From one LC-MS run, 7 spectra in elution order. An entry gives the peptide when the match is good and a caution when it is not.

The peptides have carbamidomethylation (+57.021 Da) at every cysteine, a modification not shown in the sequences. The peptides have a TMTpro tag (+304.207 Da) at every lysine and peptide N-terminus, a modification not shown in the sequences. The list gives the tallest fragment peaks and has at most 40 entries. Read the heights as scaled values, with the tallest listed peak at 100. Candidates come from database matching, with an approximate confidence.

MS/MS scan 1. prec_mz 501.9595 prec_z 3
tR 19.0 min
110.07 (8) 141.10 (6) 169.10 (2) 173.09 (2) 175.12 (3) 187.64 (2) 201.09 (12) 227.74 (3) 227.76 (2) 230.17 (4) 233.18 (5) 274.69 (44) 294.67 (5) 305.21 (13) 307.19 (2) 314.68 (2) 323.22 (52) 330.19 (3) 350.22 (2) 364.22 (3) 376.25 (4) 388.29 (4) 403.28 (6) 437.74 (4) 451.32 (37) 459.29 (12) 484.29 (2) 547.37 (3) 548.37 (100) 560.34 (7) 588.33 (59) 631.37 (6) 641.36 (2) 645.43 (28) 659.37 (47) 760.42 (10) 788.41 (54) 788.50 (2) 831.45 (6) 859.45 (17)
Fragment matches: 548.37: y2 | 588.33: b3 | 788.41: b5 | 323.22: y3++ | 659.37: b4 | 274.69: y2++ | 451.32: y1 | 645.43: y3 | 859.45: b6 | 305.21: tag ion | 459.29: b2 | 201.09: internal EA | 760.42: a5 | 560.34: a3 | 831.45: a6 | 141.10: internal AP-CO | 631.37: a4 | 173.09: internal EA-CO | 641.36: b4-H2O | 169.10: internal AP | 350.22: y4-NH3++
Candidate: PGEAEAPPK, probability 0.99
Chemical formula: C55[13C]14H112N12[15N]4O20
Theoretical neutral mass: 1502.8590 Da
Precursor error: -1.5 ppm
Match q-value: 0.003
Measured neutral mass: 1502.857 Da

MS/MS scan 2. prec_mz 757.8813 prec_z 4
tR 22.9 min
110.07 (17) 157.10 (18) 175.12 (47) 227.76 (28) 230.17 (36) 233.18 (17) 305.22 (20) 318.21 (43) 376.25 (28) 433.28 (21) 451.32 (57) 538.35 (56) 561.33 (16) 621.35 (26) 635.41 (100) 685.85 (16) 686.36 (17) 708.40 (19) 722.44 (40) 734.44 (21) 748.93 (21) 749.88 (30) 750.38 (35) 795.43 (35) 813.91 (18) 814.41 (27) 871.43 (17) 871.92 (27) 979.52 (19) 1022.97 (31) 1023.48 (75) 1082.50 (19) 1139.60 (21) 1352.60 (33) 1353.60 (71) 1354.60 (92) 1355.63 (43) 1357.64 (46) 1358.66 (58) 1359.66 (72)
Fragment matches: 635.41: y3 | 1023.48: b16++ isotope | 451.32: y1 | 538.35: y2 | 318.21: y3++ | 722.44: y4 | 750.38: b11++ isotope | 1022.97: b16++ | 749.88: b11++ | 871.92: b13++ isotope | 814.41: b12++ isotope | 621.35: b3 | 734.44: b4 | 305.22: tag ion | 813.91: b12++ | 871.43: b13++ | 110.07: H immonium | 686.36: b9++ isotope | 685.85: b9++
Candidate: STQIENQHQGAQDTSDLM(ox)SPSK with an M+2 precursor, probability 0.98
Chemical formula: C112[13C]14H206N32[15N]4O47S
Theoretical neutral mass: 3025.4908 Da
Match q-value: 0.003
Measured neutral mass: 3027.496 Da (M+2 peak)

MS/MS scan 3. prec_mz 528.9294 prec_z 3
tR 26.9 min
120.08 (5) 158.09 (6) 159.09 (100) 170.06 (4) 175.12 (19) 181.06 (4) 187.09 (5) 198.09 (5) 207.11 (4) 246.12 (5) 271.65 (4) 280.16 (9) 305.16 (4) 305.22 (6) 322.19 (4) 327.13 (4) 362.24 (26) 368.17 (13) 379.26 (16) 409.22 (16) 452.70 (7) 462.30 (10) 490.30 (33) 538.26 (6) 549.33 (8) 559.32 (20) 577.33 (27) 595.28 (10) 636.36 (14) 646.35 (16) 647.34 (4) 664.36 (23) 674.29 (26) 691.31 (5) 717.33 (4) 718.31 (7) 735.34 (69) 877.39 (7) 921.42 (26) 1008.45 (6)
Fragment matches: 159.09: W immonium | 735.34: y7 | 490.30: b2 | 577.33: b3 | 362.24: b1 | 921.42: y8 | 664.36: b4 | 559.32: b3-H2O | 175.12: y1 | 409.22: y3 | 646.35: b4-H2O | 636.36: a4 | 368.17: y7++ | 595.28: y5 | 462.30: a2 | 549.33: a3 | 452.70: y8-NH3++ | 718.31: y7-NH3 | 1008.45: y9 | 158.09: y1-NH3 | 305.22: tag ion | 538.26: y4 | 120.08: F immonium | 198.09: internal GT(-h2o)G | 322.19: y2 | 327.13: internal GT(-h2o)GE | 305.16: y2-NH3 | 717.33: y7-H2O
Candidate: GQSSWGT(-h2o)GESFR, probability 0.90
Chemical formula: C63[13C]7H102N18[15N]2O22
Theoretical neutral mass: 1583.7653 Da
Precursor error: +0.7 ppm
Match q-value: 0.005
Measured neutral mass: 1583.766 Da

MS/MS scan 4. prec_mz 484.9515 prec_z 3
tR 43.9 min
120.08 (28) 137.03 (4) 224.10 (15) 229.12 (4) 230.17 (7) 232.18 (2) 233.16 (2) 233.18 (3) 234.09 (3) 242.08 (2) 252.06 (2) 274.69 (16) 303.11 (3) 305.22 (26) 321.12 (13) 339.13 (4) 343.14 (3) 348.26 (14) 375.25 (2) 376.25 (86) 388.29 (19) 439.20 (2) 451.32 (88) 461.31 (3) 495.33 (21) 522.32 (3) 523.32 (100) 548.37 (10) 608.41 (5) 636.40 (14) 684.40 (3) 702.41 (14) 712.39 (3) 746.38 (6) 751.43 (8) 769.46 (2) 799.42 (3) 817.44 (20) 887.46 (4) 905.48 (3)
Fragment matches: 523.32: b2 | 451.32: y1 | 376.25: b1 | 120.08: F immonium | 305.22: tag ion | 495.33: a2 | 817.44: y5 | 274.69: y2++ | 636.40: b3 | 348.26: a1 | 702.41: y4 | 548.37: y2 | 751.43: b4 | 608.41: a3 | 887.46: b6-H2O | 229.12: internal LD | 905.48: b6 | 799.42: y5-H2O | 684.40: y4-H2O
Candidate: AFLDN(-nh3)GPK, probability 0.75; or another sequence or form, probability 0.25
Measured neutral mass: 1451.833 Da

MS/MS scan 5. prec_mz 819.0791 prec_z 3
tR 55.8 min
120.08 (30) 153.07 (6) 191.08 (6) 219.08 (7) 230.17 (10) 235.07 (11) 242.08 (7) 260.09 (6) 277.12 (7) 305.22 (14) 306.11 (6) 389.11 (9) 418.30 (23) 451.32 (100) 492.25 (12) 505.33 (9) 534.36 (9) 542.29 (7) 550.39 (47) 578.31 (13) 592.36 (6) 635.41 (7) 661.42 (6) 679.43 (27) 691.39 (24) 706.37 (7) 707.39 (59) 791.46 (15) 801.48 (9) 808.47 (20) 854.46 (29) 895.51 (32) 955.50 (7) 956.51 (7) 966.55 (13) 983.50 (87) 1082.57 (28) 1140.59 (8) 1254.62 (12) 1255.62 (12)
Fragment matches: 451.32: y1 | 983.50: b6 | 707.39: b4 | 550.39: y2 | 895.51: y5 | 120.08: F immonium | 854.46: b5 | 1082.57: b7 | 679.43: y3 | 418.30: b1 | 808.47: y4 | 305.22: tag ion | 966.55: y6 | 1255.62: b9 isotope | 1254.62: b9 | 235.07: internal SM(ox) | 505.33: b2 | 277.12: internal FE | 219.08: internal M(ox)A | 242.08: internal GDS-H2O | 956.51: a6 isotope | 955.50: a6 | 260.09: internal GDS | 592.36: b3 | 191.08: internal M(ox)A-CO | 306.11: internal SM(ox)A | 661.42: y3-H2O
Candidate: ISSDFEVGDSM(ox)ASEEVK with an M+1 precursor, probability 0.99
Chemical formula: C92[13C]14H170N20[15N]4O39S
Theoretical neutral mass: 2453.2129 Da
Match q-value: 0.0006
Measured neutral mass: 2454.215 Da (M+1 peak)

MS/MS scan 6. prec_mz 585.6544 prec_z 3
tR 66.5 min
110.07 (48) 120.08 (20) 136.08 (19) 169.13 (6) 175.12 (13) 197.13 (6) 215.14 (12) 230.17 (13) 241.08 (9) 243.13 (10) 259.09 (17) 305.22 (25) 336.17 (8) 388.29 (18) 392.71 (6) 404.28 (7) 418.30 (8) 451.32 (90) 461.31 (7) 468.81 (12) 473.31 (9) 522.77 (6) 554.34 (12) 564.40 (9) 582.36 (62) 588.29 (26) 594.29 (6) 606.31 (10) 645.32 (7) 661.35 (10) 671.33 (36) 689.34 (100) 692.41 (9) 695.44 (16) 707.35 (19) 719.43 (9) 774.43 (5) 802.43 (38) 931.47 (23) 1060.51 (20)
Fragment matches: -
Candidate: unassigned
Measured neutral mass: 1753.941 Da

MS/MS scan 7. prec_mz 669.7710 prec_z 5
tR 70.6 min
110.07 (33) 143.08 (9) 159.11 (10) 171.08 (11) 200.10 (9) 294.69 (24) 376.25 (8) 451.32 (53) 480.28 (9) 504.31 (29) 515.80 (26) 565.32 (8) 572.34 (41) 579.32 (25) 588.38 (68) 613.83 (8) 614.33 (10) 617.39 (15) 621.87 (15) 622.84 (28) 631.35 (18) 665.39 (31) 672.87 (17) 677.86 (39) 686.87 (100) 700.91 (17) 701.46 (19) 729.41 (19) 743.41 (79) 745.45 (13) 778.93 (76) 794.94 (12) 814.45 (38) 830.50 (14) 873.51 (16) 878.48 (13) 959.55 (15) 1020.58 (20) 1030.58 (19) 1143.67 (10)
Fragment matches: 686.87: b9++ | 743.41: b10++ | 778.93: b11++ | 588.38: y2 | 451.32: y1 | 572.34: y7++ | 677.86: b9-H2O++ | 814.45: b12++ | 110.07: H immonium | 665.39: y9++ | 504.31: b2 | 622.84: b8++ | 515.80: y6++ | 579.32: b7++ | 294.69: y2++ | 1020.58: b6 | 1030.58: y6 | 701.46: y3 | 700.91: y10++ | 873.51: b5 | 617.39: b3 | 959.55: y5 | 621.87: y8++ | 830.50: y4 | 745.45: b4 | 878.48: b13++ | 794.94: y12++ | 1143.67: y7 | 614.33: b8-H2O++ isotope | 200.10: internal AQ | 143.08: internal AA | 480.28: y5++ | 613.83: b8-H2O++ | 376.25: b1
Candidate: AQIQQFHSQIAAQTSASVLAEELHK with an M+1 precursor, probability 0.99
Chemical formula: C135[13C]14H241N37[15N]4O45
Theoretical neutral mass: 3342.8181 Da
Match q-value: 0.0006
Measured neutral mass: 3343.819 Da (M+1 peak)

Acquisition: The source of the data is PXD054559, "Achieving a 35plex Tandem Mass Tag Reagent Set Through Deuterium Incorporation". In terms of species, the sample is from Homo sapiens. Sample details: material: cells. The sample was digested using trypsin. Fragment ions were generated by HCD.